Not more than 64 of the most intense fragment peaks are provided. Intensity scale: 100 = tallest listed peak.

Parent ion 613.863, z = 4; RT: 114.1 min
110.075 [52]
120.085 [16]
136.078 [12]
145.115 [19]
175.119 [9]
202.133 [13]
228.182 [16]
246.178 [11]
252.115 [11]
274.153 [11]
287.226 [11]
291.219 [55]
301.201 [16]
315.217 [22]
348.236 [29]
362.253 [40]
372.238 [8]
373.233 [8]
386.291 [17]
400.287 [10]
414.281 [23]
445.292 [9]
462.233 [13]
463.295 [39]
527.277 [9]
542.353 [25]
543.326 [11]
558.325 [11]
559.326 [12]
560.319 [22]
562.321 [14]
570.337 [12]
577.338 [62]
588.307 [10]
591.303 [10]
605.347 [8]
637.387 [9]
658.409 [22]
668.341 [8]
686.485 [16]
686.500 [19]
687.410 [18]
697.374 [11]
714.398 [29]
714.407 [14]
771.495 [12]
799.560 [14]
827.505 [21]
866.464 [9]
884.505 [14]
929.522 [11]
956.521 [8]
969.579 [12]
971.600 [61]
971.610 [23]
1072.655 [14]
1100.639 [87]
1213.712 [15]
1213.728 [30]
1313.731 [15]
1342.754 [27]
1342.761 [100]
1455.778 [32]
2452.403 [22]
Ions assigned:
291.219 → y1 +K[+144.1021]
362.253 → y2 +A
463.295 → y3 +T
577.338 → y4 +N
714.398 → y5 +H
884.505 → y7 +GI
202.133 → b1 +[+144.1021]-G
315.217 → b2 +I
414.281 → b3 +V
686.485 → b4 +K[+144.1021]
799.560 → b5 +I
400.287 → b5²⁺
971.610 → b7 +GD
1100.639 → b8 +E
1213.728 → b9 +I
1342.761 → b10 +E
445.292 → y3-H2O
559.326 → y4-H2O
560.319 → y4-NH3
697.374 → y5-NH3
386.291 → a3
1072.655 → a8
Peptide matches:
- [+144.1021]-GIVK[+144.1021]IGDEIEIIGIHNTAK[+144.1021], confident, 99%
PTMs: an iTRAQ 4-plex tag on the N-terminus, an iTRAQ 4-plex tag on K4 and an iTRAQ 4-plex tag on K19
Calculated monoisotopic mass: 2451.4426 Da
Share of listed intensity explained: 49%
Measured neutral mass: 2451.423 Da

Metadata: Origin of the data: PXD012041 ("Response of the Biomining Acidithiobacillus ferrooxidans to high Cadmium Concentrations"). Organism: Acidithiobacillus ferrooxidans ATCC 53993. Conditions of this sample: strain: ATCC 53993; material: cells; itraq mix: control (114), adapted to 100 mM CdSO4 (115), 60 min shock in 75 mM CdSO4 (116). The digestion used trypsin. What were the spectra measured on? TripleTOF 5600.